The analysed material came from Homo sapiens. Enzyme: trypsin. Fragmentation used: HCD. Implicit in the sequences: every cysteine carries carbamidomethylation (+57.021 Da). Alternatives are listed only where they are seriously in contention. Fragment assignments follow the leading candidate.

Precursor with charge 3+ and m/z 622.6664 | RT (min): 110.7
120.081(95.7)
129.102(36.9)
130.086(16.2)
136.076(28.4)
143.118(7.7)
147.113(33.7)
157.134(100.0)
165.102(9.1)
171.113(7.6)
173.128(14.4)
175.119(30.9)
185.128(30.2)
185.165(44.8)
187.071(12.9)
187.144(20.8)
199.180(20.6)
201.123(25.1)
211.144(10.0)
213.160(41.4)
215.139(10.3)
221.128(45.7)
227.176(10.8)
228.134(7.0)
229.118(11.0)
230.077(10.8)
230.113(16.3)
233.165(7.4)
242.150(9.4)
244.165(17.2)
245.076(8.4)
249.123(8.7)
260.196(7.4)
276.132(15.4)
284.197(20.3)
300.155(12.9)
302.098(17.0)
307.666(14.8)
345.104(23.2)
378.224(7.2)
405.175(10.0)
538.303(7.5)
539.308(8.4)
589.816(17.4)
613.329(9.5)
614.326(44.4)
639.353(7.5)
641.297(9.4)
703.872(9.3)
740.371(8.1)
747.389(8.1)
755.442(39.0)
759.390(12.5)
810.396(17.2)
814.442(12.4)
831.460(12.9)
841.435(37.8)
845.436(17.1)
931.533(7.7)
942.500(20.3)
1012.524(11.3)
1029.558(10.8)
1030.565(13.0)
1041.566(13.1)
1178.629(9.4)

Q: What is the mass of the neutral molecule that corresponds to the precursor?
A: 1864.977 Da, i.e. (m/z − 1.00728) × 3.

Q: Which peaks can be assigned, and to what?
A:
175.119: y1 +R
614.326: y5
307.666: y5 2+
814.442: y7 +SL
942.500: y8 +Q
1041.566: y9 +V
1178.629: y10 +H
589.816: y10 2+
639.353: y11 2+ +V
703.872: y12 2+ +E
841.435: y14 2+ +FQ
185.128: b2 +AI
759.390: y13-NH3 2+
157.134: a2
405.175: int. FQE
120.081: imm. F

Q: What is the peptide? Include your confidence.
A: AIFQEVHVQSLPQVDR
Probability: 0.99
Could also be: nothing close

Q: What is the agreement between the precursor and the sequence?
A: Error in ppm: -1.2 (calculated m/z 622.6671).

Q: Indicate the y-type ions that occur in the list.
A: y1, y5, y7, y8, y9, y10, y11, y12 and y14.

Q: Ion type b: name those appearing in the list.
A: b2.